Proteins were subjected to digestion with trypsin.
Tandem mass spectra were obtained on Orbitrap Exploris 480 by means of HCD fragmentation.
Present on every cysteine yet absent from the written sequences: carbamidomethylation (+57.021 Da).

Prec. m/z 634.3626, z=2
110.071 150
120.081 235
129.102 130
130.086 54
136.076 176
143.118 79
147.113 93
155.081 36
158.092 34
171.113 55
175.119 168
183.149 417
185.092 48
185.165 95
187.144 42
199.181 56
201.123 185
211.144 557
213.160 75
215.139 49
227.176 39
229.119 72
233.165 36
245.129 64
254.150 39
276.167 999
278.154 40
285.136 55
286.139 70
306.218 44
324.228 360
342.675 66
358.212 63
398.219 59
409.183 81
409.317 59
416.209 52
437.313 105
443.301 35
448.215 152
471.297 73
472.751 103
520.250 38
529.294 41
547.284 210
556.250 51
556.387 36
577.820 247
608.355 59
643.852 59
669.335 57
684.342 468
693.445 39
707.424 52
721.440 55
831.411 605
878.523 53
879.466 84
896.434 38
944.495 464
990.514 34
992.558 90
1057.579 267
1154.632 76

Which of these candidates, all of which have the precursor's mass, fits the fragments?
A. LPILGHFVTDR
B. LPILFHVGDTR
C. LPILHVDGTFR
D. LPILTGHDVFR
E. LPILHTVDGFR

B. The matched b and y ions number 12 for A, 19 for B, 12 for C, 12 for D and 12 for E.

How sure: 0.99
Assigned peaks: y2 = 276.167; y7 = 831.411; b2 = 211.144; y6 = 684.342; y8 = 944.495; a2 = 183.149; b3 = 324.228; y9 = 1057.579; y10^2+ = 577.820; imm F = 120.081; y5 = 547.284; y1 = 175.119; y4 = 448.215; imm H = 110.071; b4 = 437.313; y8^2+ = 472.751; b9 = 992.558; int. HVGD = 409.183; y10 = 1154.632; int. PILF = 471.297; y6^2+ = 342.675; int. LFH = 398.219; int. PILFH = 608.355; a4 = 409.317; int. IL-28 = 199.181; b6 = 721.440; int. FH = 285.136; int. PILFHV = 707.424; y7^2+ = 416.209; b3-18 = 306.218; y9^2+ = 529.294; int. IL = 227.176; a6 = 693.445; y1-17 = 158.092